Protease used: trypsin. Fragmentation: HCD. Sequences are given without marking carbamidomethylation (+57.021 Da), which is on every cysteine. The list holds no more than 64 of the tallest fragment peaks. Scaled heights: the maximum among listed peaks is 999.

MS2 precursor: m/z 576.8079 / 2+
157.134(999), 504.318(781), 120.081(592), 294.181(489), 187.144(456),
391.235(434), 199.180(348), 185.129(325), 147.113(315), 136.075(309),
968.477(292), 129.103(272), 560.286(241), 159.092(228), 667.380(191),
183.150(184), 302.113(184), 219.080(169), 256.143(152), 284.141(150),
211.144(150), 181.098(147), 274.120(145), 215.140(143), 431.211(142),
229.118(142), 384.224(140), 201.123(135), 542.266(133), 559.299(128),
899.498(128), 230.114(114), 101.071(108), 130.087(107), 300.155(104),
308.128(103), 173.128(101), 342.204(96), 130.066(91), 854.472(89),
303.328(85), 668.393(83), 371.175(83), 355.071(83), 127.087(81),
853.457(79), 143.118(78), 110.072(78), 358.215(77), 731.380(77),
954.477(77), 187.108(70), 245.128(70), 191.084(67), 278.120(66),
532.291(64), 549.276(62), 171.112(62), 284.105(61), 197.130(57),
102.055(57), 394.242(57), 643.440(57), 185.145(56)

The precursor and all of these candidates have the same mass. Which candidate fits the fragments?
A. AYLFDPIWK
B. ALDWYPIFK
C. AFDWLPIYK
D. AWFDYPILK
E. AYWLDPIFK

Choice B (ALDWYPIFK). The number of matched b and y ions is 1 for A, 8 for B, 1 for C, 1 for D and 3 for E.

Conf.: 99%
Identified fragments:
| m/z | ion |
|---|---|
| 157.134 | a2 |
| 504.318 | y4 |
| 120.081 | immonium F |
| 294.181 | y2 |
| 185.129 | b2 |
| 147.113 | y1 |
| 136.075 | immonium Y |
| 968.477 | y7 |
| 129.103 | y1-H2O |
| 560.286 | int(WYPI) |
| 159.092 | immonium W |
| 667.380 | y5 |
| 183.150 | int(PI-CO) |
| 302.113 | int(DW) |
| 211.144 | int(PI) |
| 274.120 | int(DW-CO) |
| 229.118 | int(LD) |
| 201.123 | int(LD-CO) |
| 130.087 | y1-NH3 |
| 300.155 | b3 |
| 853.457 | y6 |
| 358.215 | int(PIF) |